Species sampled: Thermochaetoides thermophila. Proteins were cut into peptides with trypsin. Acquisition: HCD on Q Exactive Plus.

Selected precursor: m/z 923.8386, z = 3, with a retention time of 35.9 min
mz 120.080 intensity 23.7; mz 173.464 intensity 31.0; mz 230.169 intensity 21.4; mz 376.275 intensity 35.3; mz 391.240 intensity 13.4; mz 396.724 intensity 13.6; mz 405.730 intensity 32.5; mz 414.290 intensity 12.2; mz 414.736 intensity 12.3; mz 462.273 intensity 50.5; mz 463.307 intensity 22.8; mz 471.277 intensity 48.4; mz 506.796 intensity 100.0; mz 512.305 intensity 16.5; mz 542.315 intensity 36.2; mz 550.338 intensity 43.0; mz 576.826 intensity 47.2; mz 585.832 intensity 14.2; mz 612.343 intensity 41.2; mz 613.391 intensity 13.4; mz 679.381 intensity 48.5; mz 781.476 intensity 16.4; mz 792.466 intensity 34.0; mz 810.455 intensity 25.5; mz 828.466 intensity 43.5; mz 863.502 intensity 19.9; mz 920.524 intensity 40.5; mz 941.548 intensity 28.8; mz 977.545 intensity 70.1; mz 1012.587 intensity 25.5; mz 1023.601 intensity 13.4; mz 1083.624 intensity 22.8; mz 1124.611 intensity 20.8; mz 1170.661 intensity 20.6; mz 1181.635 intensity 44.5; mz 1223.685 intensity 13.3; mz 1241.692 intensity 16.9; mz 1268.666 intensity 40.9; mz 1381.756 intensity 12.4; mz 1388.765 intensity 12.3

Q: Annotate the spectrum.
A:
120.080: imm(F)
230.169: whole tag
376.275: y1
414.290: b2
463.307: y2
550.338: y3
679.381: y4
792.466: y5
810.455: b6-H2O
828.466: b6
863.502: y6
920.524: y7
941.548: b7
977.545: y8
1012.587: b8
1083.624: b9
1124.611: y9
1170.661: b10
1181.635: y10
1223.685: b11-H2O
1241.692: b11
1268.666: y11
1381.756: y12
1388.765: b12

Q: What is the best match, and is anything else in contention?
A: (tmt)-LAPDTTLAASAFLSGFGGALESSK(tmt)
Reliability: secure, 99%